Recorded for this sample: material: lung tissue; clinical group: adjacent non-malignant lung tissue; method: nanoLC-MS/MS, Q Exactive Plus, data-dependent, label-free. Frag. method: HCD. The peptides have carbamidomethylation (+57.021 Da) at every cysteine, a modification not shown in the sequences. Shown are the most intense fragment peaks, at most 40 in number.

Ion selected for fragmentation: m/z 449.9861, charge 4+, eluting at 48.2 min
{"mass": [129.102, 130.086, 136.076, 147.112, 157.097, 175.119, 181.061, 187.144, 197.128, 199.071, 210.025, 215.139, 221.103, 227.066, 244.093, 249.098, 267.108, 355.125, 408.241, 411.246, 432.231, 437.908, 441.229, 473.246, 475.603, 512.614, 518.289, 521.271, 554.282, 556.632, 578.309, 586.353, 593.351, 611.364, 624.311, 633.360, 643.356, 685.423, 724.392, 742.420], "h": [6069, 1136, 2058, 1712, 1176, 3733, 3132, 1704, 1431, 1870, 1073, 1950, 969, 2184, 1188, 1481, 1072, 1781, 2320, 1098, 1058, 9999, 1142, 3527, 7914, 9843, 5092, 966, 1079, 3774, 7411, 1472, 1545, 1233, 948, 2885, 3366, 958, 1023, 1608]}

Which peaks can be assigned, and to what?
175.12 (y1), 408.24 (y6++), 578.31 (y9++), 437.91 (y10+++), 475.60 (y11+++), 518.29 (y12+++), 556.63 (y13+++), 521.27 (y8-NH3++), 227.07 (b2-H2O), 355.13 (b3-H2O), 624.31 (b5-H2O), 244.09 (internal-DQ)

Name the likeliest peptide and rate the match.
EDQIRPQDREELLR (0.99)